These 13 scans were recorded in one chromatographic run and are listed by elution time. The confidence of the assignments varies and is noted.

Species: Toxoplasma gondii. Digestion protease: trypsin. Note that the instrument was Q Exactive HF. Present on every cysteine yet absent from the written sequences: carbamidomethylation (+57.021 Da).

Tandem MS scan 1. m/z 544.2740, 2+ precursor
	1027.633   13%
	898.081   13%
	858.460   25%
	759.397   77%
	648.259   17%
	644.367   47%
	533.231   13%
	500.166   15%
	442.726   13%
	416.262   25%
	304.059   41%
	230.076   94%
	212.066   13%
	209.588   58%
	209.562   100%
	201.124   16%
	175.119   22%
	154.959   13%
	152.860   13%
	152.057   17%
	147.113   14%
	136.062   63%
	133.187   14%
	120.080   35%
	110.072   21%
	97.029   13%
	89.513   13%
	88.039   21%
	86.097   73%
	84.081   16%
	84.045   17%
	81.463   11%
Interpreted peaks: 84.045: immonium E-18; 86.097: immonium L/I; 88.039: a1; 175.119: y1; 212.066: b2-18; 230.076: b2; 416.262: y3; 644.367: y5; 759.397: y6; 858.460: y7
Possible peptides:
* DNVDVEIQR: 0.99

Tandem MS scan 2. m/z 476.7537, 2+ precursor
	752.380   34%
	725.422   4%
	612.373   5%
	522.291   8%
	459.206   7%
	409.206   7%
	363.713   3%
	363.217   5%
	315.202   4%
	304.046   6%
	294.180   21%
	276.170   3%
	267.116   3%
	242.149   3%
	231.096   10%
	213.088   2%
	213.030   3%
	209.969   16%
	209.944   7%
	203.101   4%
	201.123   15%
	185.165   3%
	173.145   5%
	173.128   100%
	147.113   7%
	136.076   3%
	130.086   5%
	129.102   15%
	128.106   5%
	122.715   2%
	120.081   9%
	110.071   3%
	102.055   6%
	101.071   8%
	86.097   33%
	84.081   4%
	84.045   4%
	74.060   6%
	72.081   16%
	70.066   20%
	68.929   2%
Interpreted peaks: 72.081: immonium V; 74.060: a1; 84.045: immonium E-18; 84.081: immonium K-17; 86.097: immonium L/I; 102.055: immonium E; 120.081: immonium F; 129.102: y1-18; 130.086: y1-17; 147.113: y1; 173.128: a2; 201.123: b2; 203.101: internal TE-28; 213.088: internal TE-18; 231.096: internal TE; 276.170: y2-18; 294.180: y2; 409.206: y3; 459.206: internal TELD; 522.291: y4; 752.380: y6
Possible peptides:
* TVTELDFK: 0.99

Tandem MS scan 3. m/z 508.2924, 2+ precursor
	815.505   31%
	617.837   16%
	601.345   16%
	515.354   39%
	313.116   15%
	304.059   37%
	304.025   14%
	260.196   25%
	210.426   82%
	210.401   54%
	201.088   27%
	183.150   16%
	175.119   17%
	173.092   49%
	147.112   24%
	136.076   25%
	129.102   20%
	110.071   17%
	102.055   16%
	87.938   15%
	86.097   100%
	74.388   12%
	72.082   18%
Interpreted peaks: 72.082: immonium V; 86.097: immonium L/I; 102.055: immonium E; 129.102: y1-18; 147.112: y1; 173.092: a2; 201.088: b2; 260.196: y2; 515.354: y5; 815.505: y8
Possible peptides:
* AENSVAALLK: 0.90

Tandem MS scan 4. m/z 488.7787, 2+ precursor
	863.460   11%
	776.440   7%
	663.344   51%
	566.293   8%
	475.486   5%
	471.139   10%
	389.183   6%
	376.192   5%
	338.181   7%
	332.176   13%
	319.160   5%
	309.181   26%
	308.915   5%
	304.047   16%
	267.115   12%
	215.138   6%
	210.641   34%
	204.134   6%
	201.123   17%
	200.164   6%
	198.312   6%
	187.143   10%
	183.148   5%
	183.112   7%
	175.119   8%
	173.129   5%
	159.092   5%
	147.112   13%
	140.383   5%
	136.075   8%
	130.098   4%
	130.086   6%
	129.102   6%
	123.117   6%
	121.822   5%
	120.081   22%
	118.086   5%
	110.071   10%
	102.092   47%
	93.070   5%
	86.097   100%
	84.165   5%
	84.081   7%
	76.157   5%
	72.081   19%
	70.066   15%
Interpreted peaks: 70.066: immonium P; 72.081: immonium V; 86.097: immonium L/I; 136.075: immonium Y; 173.129: a2; 175.119: y1; 183.112: b2-18; 201.123: b2; 332.176: y5^2; 338.181: y2; 566.293: y4; 663.344: y5; 863.460: y7
Possible peptides:
* ISLPVEYR: 0.99

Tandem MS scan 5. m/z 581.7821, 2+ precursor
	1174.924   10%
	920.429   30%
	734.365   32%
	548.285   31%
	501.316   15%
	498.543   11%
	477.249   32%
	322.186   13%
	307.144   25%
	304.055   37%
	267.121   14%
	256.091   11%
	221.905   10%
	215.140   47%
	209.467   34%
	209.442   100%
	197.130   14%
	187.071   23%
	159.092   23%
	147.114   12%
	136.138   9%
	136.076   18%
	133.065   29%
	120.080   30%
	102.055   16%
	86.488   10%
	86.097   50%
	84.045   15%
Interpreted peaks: 84.045: immonium E-18; 86.097: immonium L/I; 102.055: a1; 147.114: y1; 159.092: immonium W; 187.071: internal GE; 215.140: a2; 307.144: y2; 477.249: y4; 548.285: y5; 734.365: y6; 920.429: y8
Possible peptides:
* ELGEWAGLCK: 0.99

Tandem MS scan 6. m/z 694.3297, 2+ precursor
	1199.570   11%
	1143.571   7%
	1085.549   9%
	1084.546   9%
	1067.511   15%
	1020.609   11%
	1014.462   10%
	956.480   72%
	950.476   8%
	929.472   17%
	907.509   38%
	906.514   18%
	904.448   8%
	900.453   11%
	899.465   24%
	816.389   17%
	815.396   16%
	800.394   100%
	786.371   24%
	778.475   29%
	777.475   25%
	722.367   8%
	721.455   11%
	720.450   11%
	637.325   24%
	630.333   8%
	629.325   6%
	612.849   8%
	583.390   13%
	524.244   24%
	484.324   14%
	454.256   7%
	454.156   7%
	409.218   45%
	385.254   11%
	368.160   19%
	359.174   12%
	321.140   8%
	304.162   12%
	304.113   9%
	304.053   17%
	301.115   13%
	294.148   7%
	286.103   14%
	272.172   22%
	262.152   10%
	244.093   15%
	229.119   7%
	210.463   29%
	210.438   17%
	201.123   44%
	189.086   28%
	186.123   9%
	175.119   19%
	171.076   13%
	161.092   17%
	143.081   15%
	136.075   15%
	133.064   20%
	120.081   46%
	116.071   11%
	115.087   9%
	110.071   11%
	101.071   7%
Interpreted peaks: 101.071: immonium Q; 120.081: immonium F; 136.075: immonium Y; 161.092: a2; 171.076: b2-18; 175.119: y1; 189.086: b2; 201.123: internal LD-28; 229.119: internal LD; 244.093: internal DQ; 262.152: y2; 286.103: b3-18; 301.115: internal DQG; 304.113: b3; 409.218: y3; 524.244: y4; 637.325: y5; 800.394: y6; 899.465: y7; 956.480: y8; 1067.511: y9-17; 1084.546: y9; 1085.549: y9 M+1; 1199.570: y10
Possible peptides:
* STDQGVYLDFSR: 0.99

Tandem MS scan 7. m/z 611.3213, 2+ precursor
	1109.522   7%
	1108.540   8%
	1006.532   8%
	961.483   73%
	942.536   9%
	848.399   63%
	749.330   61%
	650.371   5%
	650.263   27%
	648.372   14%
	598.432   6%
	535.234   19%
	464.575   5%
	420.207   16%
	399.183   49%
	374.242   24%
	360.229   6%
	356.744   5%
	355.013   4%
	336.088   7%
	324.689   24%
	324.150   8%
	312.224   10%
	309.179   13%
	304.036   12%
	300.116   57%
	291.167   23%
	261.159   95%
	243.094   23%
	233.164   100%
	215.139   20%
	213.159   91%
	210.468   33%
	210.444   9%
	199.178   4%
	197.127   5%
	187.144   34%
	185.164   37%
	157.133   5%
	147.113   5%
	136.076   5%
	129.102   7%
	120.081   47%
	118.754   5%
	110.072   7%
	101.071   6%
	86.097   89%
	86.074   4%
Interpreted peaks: 86.097: immonium L/I; 120.081: immonium F; 129.102: y1-18; 147.113: y1; 185.164: internal LV-28; 213.159: internal LV; 233.164: a2; 261.159: b2; 291.167: y3; 360.229: internal FLV; 374.242: b3; 420.207: y4; 535.234: y5; 650.263: y6; 749.330: y7; 848.399: y8; 961.483: y9; 1108.540: y10
Possible peptides:
* IFLVVDDEGSK: 0.99

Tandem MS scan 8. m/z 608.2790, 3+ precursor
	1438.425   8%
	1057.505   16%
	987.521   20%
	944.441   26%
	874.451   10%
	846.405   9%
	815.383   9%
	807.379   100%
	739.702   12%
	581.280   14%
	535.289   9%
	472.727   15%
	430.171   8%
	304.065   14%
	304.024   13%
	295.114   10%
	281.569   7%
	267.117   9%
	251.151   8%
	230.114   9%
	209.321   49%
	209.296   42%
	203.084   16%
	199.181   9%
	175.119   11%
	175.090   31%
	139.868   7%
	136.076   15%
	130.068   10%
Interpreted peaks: 136.076: immonium Y; 175.090: a2; 175.119: y1; 203.084: b2; 251.151: internal LH; 472.727: y8^2; 581.280: y5; 807.379: y7; 846.405: y15^2; 944.441: y8; 1057.505: y9
Possible peptides:
* MAEDYGVLHPEGMAFR: 0.90

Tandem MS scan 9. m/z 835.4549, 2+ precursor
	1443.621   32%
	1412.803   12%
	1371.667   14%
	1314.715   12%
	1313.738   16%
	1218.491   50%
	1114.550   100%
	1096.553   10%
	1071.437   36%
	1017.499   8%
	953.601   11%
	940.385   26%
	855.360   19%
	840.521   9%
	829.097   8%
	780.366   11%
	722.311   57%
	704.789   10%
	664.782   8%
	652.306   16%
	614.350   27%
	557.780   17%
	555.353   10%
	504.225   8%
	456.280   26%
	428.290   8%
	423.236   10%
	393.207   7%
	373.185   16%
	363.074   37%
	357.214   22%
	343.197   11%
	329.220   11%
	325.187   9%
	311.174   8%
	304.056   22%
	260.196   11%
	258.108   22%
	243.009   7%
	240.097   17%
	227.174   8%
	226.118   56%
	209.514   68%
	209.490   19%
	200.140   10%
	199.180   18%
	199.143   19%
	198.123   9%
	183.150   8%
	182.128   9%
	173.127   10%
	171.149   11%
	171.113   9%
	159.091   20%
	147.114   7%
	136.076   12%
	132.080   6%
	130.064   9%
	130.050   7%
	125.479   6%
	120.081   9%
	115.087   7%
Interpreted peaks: 147.114: y1; 240.097: b2-18; 258.108: b2; 260.196: y2; 614.350: y6; 840.521: y8; 953.601: y9; 1096.553: b11-17; 1313.738: y13; 1412.803: y14
Possible peptides:
* EQVGSSELLLGPAEIK: 0.90
Probably co-isolated: IIPQFMCQGGDFTR (2+), giving 227.174: b2; 423.236: y3; 652.306: y6; 780.366: y7; 1071.437: y9; 1443.621: y12

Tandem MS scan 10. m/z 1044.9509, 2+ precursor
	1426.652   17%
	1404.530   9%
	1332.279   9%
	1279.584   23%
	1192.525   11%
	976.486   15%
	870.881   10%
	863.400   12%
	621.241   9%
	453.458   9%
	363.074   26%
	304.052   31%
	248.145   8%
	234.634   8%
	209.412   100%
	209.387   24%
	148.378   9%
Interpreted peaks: 863.400: y7; 976.486: y8; 1279.584: y11; 1426.652: y12
Possible peptides:
* LGDDDM(ox)FSTDLTEEELSR: 0.60

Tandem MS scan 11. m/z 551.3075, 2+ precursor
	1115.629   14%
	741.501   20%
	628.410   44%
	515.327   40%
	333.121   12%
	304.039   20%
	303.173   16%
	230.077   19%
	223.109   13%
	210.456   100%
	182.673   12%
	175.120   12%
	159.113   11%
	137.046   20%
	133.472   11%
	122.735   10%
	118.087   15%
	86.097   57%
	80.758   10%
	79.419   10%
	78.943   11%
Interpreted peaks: 86.097: immonium L/I; 175.120: y1; 230.077: b3; 303.173: y3; 515.327: y5; 628.410: y6; 741.501: y7
Possible peptides:
* DGGMLILVAGR: 0.99

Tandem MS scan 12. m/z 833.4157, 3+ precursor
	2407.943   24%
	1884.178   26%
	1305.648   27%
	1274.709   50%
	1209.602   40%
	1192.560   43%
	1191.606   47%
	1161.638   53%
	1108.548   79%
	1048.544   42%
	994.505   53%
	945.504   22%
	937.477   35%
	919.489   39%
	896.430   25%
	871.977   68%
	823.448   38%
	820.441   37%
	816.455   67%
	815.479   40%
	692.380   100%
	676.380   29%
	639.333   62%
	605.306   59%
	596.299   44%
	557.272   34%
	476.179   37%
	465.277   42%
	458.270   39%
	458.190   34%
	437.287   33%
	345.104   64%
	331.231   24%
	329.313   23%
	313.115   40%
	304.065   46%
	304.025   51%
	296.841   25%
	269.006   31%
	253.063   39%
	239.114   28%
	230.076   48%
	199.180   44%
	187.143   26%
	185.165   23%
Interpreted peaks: 313.115: b3-18; 458.270: y4; 476.179: b4-18; 692.380: y6; 820.441: y7; 823.448: y15^2; 871.977: y16^2; 919.489: y8; 945.504: y17^2; 994.505: y18-17^2; 1048.544: y9; 1161.638: y10; 1274.709: y11
Possible peptides:
* ESNYDFPGNSLILEVQPHPSVR: 0.90

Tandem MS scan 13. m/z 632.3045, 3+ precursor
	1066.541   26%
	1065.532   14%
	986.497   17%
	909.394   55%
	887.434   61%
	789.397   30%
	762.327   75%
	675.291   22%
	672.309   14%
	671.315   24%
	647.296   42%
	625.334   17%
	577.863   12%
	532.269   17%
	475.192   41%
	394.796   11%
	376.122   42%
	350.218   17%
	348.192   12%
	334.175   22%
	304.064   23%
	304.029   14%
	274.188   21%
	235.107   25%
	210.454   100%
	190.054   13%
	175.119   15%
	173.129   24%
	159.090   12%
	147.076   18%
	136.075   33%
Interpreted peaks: 175.119: y1; 274.188: y2; 350.218: b3; 532.269: y4; 625.334: b6; 647.296: y5; 671.315: y11^2; 762.327: y6; 887.434: b8; 909.394: y7; 986.497: b9
Possible peptides:
* LVHFGAFDVFDDEEVR: 0.99